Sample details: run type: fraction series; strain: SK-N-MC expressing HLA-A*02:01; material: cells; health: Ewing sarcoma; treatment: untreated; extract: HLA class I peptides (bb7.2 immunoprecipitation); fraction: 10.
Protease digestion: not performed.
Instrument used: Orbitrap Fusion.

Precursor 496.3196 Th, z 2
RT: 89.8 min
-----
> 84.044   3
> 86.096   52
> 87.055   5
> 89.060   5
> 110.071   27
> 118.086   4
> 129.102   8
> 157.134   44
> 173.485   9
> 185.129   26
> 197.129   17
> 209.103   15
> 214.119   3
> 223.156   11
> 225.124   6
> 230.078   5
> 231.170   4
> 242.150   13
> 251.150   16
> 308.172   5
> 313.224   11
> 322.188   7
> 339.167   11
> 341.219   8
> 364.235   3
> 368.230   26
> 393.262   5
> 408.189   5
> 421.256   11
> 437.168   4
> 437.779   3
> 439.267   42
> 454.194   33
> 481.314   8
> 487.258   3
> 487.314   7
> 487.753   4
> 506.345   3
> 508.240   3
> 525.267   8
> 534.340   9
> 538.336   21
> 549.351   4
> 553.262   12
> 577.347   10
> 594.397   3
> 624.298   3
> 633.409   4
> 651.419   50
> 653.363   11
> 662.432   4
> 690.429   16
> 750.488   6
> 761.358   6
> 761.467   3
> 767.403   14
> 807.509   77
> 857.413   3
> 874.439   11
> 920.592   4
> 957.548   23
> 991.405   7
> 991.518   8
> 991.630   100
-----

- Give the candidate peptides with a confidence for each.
  1. ALGVGLLHIV [99%]

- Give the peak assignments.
  prec (991.630), y8 (807.509), imm(L/I) (86.096), y6 (651.419), a2 (157.134), imm(H) (110.071), b2 (185.129), y3 (368.230), internal-LH (251.150), b3 (242.150), a4 (313.224), internal-GLLH (421.256), internal-LH-CO (223.156), b4 (341.219), y4 (481.314), prec-H2O²⁺ (487.314), y7 (750.488), y1 (118.086), y9 (920.592), y2 (231.170), internal-LLH (364.235), b8 (761.467), b9²⁺ (437.779), internal-GVG (214.119), y5 (594.397)

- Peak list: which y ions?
  y1, y2, y3, y4, y5, y6, y7, y8 and y9.